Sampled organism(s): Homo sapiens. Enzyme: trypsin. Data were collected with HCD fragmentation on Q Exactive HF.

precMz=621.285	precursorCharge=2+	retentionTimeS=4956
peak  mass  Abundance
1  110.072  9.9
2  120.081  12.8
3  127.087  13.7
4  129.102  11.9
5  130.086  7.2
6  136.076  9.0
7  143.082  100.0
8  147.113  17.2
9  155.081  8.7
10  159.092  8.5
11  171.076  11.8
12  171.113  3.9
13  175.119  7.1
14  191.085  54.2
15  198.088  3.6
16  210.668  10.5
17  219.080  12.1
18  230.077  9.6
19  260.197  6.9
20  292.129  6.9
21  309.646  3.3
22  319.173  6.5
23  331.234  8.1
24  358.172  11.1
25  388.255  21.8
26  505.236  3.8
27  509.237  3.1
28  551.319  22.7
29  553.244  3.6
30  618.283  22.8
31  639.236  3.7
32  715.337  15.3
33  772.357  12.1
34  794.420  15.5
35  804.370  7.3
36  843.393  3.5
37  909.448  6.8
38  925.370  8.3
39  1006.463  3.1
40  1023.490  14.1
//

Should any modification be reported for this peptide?
The answer is no.

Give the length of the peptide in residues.
It has 11 residues.

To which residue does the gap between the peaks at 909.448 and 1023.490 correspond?
Delta = 114.042; match: asparagine (N) (residue mass 114.043).

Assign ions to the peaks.
147.113 (y(1) +K), 260.197 (y(2) +L), 331.234 (y(3) +A), 388.255 (y(4) +G), 551.319 (y(5) +Y), 794.420 (y(7) +GW), 909.448 (y(8) +D), 1023.490 (y(9) +N), 219.080 (b(2) +SM), 129.102 (y(1)-H2O), 130.086 (y(1)-NH3), 1006.463 (y(9)-NH3), 191.085 (a(2)), 292.129 (internal YGA), 136.076 (Imm-Y), 159.092 (Imm-W)

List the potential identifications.
#1 SMNDGWYGALK (confident, 99%)